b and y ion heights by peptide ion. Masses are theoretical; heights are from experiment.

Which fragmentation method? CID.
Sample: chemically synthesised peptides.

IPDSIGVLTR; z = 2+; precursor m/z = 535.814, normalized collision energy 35
-----
211.144, int 2 = b(2)
276.167, int 3 = y(2)
326.171, int 3 = b(3)
329.716, int 2 = y(6)^2+
389.251, int 8 = y(3)
413.203, int 6 = b(4)
479.272, int 100 = y(9)^2+
488.319, int 5 = y(4)
526.287, int 12 = b(5)
545.341, int 34 = y(5)
583.309, int 1 = b(6)
658.425, int 7 = y(6)
682.377, int 3 = b(7)
745.457, int 12 = y(7)
795.461, int 1 = b(8)
860.484, int 19 = y(8)
957.536, int 12 = y(9)
-----

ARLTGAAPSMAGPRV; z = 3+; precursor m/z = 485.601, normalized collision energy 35
-----
315.673, int 3 = y(6)^2+
321.190, int 11 = b(7)^2+
369.716, int 7 = b(8)^2+
371.240, int 12 = y(3)
407.716, int 52 = y(8)^2+
413.233, int 10 = b(9)^2+
428.262, int 59 = y(4)
442.277, int 2 = b(4)
443.234, int 7 = y(9)^2+
478.753, int 6 = y(10)^2+
499.299, int 36 = y(5)
514.271, int 100 = b(11)^2+
542.782, int 24 = b(12)^2+
570.336, int 8 = b(6)
630.339, int 5 = y(6)
641.373, int 58 = b(7)
669.359, int 7 = b(14)^2+
717.371, int 3 = y(7)
814.424, int 6 = y(8)
825.458, int 2 = b(9)
-----

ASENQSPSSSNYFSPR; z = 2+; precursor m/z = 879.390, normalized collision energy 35
-----
272.172, int 6 = y(2)
359.204, int 19 = y(3)
402.162, int 2 = b(4)
506.272, int 16 = y(4)
530.221, int 9 = b(5)
571.267, int 2 = y(10)^2+
617.253, int 16 = b(6)
669.336, int 11 = y(5)
678.813, int 2 = y(12)^2+
735.834, int 8 = y(13)^2+
783.378, int 11 = y(6)
800.355, int 5 = y(14)^2+
801.337, int 4 = b(8)
843.871, int 2 = y(15)^2+
870.410, int 37 = y(7)
957.442, int 10 = y(8)
975.401, int 2 = b(10)
1044.474, int 4 = y(9)
1089.444, int 4 = b(11)
1141.527, int 100 = y(10)
1228.559, int 41 = y(11)
1252.508, int 8 = b(12)
1356.618, int 4 = y(12)
1399.576, int 14 = b(13)
1470.661, int 3 = y(13)
1486.608, int 9 = b(14)
-----

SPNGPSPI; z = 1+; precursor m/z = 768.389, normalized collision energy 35
-----
229.155, int 62 = y(2)
299.135, int 8 = b(3)
316.187, int 9 = y(3)
356.156, int 41 = b(4)
413.239, int 53 = y(4)
453.209, int 4 = b(5)
470.261, int 100 = y(5)
540.241, int 79 = b(6)
584.304, int 94 = y(6)
637.294, int 17 = b(7)
681.357, int 41 = y(7)
-----

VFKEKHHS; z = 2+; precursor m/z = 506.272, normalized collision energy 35
-----
243.109, int 24 = y(2)
247.144, int 9 = b(2)
252.644, int 2 = b(4)^2+
254.635, int 1 = y(4)^2+
375.239, int 11 = b(3)
380.168, int 19 = y(3)
383.204, int 59 = y(6)^2+
453.751, int 100 = b(7)^2+
456.738, int 28 = y(7)^2+
632.377, int 23 = b(5)
637.305, int 23 = y(5)
765.400, int 30 = y(6)
769.436, int 5 = b(6)
906.494, int 2 = b(7)
-----

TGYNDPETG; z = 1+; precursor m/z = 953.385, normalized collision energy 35
-----
322.140, int 3 = b(3)
403.182, int 64 = y(4)
436.183, int 3 = b(4)
518.209, int 16 = y(5)
551.210, int 72 = b(5)
632.252, int 11 = y(6)
648.262, int 4 = b(6)
777.305, int 51 = b(7)
795.316, int 11 = y(7)
852.337, int 2 = y(8)
878.353, int 100 = b(8)
-----

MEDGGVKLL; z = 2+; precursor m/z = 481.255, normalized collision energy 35
-----
245.186, int 16 = y(2)
261.090, int 45 = b(2)
293.700, int 4 = y(6)^2+
359.165, int 2 = b(7)^2+
373.281, int 20 = y(3)
376.117, int 15 = b(3)
415.735, int 23 = y(8)^2+
433.139, int 3 = b(4)
472.349, int 16 = y(4)
490.160, int 1 = b(5)
529.371, int 7 = y(5)
586.392, int 21 = y(6)
589.229, int 17 = b(6)
701.419, int 100 = y(7)
717.324, int 23 = b(7)
830.408, int 51 = b(8)
-----